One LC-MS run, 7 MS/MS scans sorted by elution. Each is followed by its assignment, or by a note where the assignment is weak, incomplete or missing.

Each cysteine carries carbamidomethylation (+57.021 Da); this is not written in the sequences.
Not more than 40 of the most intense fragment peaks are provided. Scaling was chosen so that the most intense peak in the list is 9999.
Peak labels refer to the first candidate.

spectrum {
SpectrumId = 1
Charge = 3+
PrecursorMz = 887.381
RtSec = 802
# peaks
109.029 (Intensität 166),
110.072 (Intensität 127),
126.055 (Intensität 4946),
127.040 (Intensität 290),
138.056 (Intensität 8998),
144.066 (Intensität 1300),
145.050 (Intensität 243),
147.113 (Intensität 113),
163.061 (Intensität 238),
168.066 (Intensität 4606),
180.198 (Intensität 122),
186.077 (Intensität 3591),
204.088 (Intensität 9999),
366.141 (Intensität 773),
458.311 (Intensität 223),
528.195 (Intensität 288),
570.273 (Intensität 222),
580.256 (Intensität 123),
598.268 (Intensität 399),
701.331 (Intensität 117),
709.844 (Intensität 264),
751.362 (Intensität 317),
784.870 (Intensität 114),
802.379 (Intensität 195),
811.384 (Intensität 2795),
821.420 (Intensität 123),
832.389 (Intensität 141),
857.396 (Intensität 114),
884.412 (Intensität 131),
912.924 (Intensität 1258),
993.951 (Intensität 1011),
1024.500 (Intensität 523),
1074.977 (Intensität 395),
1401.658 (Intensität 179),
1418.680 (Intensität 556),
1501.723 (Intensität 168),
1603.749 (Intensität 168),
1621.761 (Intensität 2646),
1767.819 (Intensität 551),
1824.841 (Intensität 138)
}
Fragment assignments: no ion series assigned
Proposed peptide: no reliable match

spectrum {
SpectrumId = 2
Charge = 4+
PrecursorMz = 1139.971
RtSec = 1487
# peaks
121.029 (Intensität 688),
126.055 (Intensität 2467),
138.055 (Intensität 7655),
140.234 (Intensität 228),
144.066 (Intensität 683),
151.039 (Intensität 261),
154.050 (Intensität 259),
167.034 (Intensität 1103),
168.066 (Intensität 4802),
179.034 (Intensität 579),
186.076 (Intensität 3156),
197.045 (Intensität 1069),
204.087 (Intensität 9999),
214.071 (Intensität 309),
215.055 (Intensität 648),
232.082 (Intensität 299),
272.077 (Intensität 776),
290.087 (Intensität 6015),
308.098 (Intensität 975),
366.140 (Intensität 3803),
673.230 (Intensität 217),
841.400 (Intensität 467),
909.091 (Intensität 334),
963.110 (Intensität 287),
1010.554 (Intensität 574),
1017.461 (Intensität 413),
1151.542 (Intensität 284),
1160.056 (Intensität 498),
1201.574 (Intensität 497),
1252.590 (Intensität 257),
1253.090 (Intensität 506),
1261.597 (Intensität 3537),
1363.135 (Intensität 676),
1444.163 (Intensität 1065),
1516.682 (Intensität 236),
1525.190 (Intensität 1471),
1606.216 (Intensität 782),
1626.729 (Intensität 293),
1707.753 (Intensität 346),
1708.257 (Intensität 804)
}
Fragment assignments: no ion series assigned
Proposed peptide: unassigned

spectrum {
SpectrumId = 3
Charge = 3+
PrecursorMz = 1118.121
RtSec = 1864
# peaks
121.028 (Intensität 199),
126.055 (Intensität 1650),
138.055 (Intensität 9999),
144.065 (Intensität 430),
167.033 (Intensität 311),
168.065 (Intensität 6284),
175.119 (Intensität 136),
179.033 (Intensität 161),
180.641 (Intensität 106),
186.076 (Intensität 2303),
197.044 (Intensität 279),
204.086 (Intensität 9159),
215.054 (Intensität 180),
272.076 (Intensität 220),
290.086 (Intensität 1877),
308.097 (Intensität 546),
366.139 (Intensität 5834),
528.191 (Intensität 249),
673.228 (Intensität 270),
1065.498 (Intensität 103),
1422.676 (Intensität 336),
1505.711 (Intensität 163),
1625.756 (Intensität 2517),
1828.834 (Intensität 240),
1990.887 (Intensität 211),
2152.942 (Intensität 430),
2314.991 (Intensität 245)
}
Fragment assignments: no ion series assigned
Proposed peptide: no confident match

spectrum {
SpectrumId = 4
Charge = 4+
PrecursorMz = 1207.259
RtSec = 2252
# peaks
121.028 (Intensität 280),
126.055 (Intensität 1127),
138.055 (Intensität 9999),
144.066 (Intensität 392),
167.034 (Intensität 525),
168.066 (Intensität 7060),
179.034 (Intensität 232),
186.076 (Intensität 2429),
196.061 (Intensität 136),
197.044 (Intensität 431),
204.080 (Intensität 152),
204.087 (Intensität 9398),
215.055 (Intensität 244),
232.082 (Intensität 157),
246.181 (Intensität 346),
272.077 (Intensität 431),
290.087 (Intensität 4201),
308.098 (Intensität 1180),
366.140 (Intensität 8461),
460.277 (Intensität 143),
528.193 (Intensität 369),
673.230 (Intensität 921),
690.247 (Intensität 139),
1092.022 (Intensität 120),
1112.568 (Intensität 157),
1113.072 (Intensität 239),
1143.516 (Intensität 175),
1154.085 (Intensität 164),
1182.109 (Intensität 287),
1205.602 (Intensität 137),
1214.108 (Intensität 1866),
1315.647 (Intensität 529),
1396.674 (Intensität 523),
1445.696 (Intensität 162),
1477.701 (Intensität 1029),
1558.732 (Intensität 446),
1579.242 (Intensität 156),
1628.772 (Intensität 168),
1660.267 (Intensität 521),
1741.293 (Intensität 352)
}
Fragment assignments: no ion series assigned
Proposed peptide: unknown

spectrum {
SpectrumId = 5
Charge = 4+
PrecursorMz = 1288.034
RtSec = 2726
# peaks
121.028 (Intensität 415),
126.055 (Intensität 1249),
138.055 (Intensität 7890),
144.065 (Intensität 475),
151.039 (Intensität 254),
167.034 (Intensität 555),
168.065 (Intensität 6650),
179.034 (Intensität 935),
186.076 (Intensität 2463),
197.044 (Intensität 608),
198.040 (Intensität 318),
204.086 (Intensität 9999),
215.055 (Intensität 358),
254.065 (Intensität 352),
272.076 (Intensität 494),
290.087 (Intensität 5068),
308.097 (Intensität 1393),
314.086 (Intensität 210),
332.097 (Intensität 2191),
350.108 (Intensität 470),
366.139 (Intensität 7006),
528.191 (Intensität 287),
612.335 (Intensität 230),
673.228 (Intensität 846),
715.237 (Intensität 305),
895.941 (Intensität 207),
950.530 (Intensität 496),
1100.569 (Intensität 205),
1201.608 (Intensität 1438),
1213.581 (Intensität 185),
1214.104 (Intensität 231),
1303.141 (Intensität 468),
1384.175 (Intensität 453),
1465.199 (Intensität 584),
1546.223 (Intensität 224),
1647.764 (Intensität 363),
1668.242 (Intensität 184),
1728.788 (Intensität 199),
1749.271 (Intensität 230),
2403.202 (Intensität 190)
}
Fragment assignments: no ion series assigned
Proposed peptide: unknown

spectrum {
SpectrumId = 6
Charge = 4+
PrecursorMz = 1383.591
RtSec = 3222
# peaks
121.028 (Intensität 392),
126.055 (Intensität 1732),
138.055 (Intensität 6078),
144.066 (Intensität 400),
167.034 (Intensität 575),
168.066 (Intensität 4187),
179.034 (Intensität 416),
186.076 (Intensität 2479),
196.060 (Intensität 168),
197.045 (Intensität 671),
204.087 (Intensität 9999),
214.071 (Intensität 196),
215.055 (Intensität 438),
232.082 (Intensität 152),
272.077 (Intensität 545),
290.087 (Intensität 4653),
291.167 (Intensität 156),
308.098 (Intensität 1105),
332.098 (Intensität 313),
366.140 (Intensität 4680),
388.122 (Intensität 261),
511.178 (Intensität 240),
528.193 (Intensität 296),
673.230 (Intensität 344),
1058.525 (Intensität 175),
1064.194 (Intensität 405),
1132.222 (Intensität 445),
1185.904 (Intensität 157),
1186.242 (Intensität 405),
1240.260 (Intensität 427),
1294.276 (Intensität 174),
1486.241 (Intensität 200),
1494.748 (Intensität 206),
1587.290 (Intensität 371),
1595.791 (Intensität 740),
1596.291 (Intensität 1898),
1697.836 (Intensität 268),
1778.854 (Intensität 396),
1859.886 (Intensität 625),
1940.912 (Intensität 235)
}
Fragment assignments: no ion series assigned
Proposed peptide: no peptide assigned

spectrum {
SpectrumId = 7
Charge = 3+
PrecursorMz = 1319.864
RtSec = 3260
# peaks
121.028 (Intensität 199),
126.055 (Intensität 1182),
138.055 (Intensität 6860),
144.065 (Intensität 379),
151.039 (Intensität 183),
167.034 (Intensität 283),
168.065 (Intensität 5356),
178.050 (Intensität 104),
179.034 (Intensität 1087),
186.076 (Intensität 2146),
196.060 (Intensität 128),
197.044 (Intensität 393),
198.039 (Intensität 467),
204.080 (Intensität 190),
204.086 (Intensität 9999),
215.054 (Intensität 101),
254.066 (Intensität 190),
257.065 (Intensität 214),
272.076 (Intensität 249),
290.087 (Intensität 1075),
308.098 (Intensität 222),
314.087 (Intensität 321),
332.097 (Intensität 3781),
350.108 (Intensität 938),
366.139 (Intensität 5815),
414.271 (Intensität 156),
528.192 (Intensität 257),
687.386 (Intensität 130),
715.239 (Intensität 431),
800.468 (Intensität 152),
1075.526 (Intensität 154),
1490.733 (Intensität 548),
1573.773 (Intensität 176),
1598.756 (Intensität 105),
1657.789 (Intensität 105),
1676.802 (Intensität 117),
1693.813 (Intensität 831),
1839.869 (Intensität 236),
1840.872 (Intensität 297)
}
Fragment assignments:
HexNAc oxonium 204.09
HexNAc fragment oxonium 138.06
HexHexNAc oxonium 366.14
HexNAc-2H2O oxonium 168.07
HexNAc-H2O oxonium 186.08
NeuGc-H2O oxonium 290.09
Y1 1693.81
Y0 1490.73
HexNAc fragment oxonium 144.07
Hex2HexNAc oxonium 528.19
NeuGc oxonium 308.10
y4 414.27
y9 1075.53
y7 800.47
y6 687.39
Proposed peptide: NSTLCDLCIGPLK carrying about 2465 Da of N-glycan of unsettled composition, taking the precursor as the M+2 isotope peak
How sure: very likely, 90%
Alternative assignments: none

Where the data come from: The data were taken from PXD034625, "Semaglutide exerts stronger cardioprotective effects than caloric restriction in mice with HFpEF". The sample was obtained from Mus musculus. Aged female mice were fed a high-fat diet with angiotensin II infusion to model HFpEF, then treated with semaglutide, vehicle or pair feeding, and compared with chow controls. Left ventricle and plasma proteomes were measured. Enzymatic digestion was performed using trypsin. Fragmentation type: HCD.